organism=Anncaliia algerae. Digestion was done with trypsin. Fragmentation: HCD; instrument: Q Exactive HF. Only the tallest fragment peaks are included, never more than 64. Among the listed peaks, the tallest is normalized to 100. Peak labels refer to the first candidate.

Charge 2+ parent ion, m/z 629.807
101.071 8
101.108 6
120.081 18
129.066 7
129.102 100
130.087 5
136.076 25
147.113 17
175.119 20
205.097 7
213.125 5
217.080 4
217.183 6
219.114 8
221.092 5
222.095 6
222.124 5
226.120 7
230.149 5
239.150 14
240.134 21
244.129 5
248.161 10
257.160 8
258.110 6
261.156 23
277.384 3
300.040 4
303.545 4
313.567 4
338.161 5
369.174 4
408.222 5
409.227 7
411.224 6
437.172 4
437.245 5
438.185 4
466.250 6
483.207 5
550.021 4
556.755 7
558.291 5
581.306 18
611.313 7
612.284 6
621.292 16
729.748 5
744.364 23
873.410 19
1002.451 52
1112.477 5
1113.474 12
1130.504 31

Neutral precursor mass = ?
1257.599 Da, found by subtracting 1.00728 from the m/z and multiplying the difference by 2.

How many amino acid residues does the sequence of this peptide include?
Peptide length = 10 residues.

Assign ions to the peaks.
175.119,y1+
437.245,y3+
581.306,y5+
744.364,y6+
873.410,y7+
1002.451,y8+
1130.504,y9+
257.160,b2+
1113.474,y9-NH3+
556.755,y9-H2O++
239.150,b2-H2O+
240.134,b2-NH3+
369.174,b3-NH3+
101.108,a1+
621.292,precursor-NH3++
221.092,int YG
258.110,int QE
101.071,imm. Q
136.076,imm. Y

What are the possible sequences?
KQEEYGSYVR
Conf.: very strong, 99%

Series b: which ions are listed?
b2.